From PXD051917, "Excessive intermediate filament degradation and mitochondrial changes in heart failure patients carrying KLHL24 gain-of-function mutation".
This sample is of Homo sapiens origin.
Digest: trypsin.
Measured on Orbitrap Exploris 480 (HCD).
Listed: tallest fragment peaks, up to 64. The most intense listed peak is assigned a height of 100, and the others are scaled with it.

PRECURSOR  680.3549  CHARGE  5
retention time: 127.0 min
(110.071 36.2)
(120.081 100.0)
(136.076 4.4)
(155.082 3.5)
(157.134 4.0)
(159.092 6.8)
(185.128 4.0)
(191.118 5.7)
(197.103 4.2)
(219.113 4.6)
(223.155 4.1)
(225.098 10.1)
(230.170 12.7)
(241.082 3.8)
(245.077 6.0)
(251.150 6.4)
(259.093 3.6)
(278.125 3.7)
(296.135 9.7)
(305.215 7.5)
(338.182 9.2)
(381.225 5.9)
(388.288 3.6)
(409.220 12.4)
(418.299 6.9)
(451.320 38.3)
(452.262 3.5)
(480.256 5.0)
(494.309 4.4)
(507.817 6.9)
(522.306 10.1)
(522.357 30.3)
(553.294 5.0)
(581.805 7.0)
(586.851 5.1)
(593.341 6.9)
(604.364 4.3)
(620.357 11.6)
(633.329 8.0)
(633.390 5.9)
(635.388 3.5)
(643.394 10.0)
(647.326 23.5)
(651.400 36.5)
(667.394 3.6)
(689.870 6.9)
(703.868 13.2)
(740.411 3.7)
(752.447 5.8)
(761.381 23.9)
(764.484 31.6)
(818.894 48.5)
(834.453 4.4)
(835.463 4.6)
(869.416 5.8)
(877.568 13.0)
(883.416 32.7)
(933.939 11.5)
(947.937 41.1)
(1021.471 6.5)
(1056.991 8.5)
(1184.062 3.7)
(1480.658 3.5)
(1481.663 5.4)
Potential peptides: {"(tmtpro)-LSDVDRDGMLDDEEFALASHLIEAK(tmtpro)": 0.99}
Modifications: a TMTpro tag on the N-terminus and a TMTpro tag on K25
Elemental formula: C135[13C]14H239N33[15N]4O50S
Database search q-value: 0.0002
Protein match: EH domain-containing protein 2 (EHD2, Q9NZN4)
Location: 492-516
Precursor neutral mass: 3396.738 Da
What each peak is: y1 451.32; y2 522.36; y3 651.40; y4 764.48; y5 877.57; y6++ 507.82; y8++ 586.85; y9++ 643.39; y11++ 752.45; b1 418.30; b3 620.36; b5 834.45; b7++ 553.29; b8++ 581.81; b9++ 647.33; b10++ 703.87; b11++ 761.38; b12++ 818.89; b13++ 883.42; b14++ 947.94; b15++ 1021.47; b16++ 1056.99; y3-H2O 633.39; b19-NH3++ 1184.06; internal AL-CO 157.13; internal AL 185.13; internal FA-CO 191.12; internal SH-CO 197.10; internal FA 219.11; internal HL-CO 223.16; internal SH 225.10; internal EE-H2O 241.08; internal DE 245.08; internal HL 251.15; internal EE 259.09; internal ASH-H2O 278.13; internal ASH 296.14; internal SHL 338.18; internal LASH 409.22; Imm-H 110.07; Imm-F 120.08; intact tag 305.22; b5 iso1 835.46